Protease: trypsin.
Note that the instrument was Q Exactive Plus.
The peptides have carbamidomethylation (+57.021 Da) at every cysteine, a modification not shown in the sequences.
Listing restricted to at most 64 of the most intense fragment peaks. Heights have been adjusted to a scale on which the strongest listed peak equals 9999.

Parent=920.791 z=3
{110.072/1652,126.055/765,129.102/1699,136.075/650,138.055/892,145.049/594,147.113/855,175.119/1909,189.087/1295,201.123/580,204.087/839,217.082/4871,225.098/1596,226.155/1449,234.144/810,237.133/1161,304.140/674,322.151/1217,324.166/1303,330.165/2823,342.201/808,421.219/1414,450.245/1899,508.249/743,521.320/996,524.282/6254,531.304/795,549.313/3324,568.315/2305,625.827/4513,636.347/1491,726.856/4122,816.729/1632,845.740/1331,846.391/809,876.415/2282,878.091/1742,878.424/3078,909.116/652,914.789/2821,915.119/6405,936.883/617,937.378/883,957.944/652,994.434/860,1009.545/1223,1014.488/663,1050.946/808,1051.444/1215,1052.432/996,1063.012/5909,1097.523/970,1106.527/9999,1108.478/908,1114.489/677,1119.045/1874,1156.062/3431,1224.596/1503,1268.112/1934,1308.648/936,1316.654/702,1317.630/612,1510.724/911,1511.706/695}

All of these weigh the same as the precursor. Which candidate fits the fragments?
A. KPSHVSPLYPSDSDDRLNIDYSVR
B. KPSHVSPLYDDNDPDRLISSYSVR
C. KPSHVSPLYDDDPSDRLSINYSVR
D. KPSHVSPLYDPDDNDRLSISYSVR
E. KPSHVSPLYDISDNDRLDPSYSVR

A

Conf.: confident
Peak identities:
m/z 110.072: imm H
m/z 136.075: imm Y
m/z 175.119: y1
m/z 225.098: int. SH
m/z 226.155: b2
m/z 237.133: int. HV
m/z 304.140: int. PSH-18
m/z 322.151: int. PSH
m/z 324.166: int. SHV
m/z 421.219: int. PSHV
m/z 450.245: b4
m/z 508.249: int. PSHVS
m/z 521.320: a5
m/z 524.282: y4
m/z 531.304: b5-18
m/z 549.313: b5
m/z 568.315: y9^2
m/z 625.827: y10^2
m/z 636.347: b6
m/z 726.856: y12^2
m/z 816.729: y21^3
m/z 845.740: y22^3
m/z 876.415: y15^2
m/z 878.091: y23^3
m/z 878.424: y23^3 isotope
m/z 914.789: prec-18^3
m/z 915.119: prec-17^3
m/z 957.944: y16^2
m/z 1009.545: b9
m/z 1014.488: y17^2
m/z 1063.012: y18^2
m/z 1097.523: y19-18^2
m/z 1106.527: y19^2
m/z 1119.045: b20^2
m/z 1156.062: y20^2
m/z 1224.596: y21^2
m/z 1268.112: y22^2
m/z 1308.648: b12
m/z 1510.724: b14